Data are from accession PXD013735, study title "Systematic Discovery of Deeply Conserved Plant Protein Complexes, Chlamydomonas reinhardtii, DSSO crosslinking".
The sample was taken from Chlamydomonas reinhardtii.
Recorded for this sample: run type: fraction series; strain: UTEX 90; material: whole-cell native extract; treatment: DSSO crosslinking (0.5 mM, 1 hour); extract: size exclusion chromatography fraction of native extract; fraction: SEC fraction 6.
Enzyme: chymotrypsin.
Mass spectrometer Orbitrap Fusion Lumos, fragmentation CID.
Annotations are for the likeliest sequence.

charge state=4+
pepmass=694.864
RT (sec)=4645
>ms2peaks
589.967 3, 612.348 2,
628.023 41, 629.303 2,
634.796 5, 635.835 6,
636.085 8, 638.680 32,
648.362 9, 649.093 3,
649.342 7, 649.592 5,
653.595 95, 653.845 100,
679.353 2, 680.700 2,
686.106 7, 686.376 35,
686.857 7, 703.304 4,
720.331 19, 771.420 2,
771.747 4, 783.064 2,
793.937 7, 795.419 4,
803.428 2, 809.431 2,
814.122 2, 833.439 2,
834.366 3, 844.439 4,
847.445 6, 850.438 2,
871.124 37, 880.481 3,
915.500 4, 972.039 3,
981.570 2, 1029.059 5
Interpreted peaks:
648.362 b19(3+)
686.376 b20(3+)
703.304 y7-NH3
720.331 y7
771.420 b23(3+)
809.431 b24(3+)
834.366 y8
847.445 b25(3+)
850.438 y25(3+)
871.124 b26(3+)
972.039 b19(2+)
1029.059 b20(2+)
Ranking:
1) VQAIVTGKGPLQNLSDHLANPGTNNAF (high)
Modifications: none
Elemental formula: C121H194N36O39
Calculated mass: 2775.4304 Da
Explained intensity: 26%
Bond coverage: 7 of 26
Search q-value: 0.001
Protein: Chlorophyll a-b binding protein, chloroplastic (LhcII-4, Q93VE0)
Measured neutral mass: 2775.427 Da
Stretches of unproven order: V1-Q2, A3-A19, P21-T23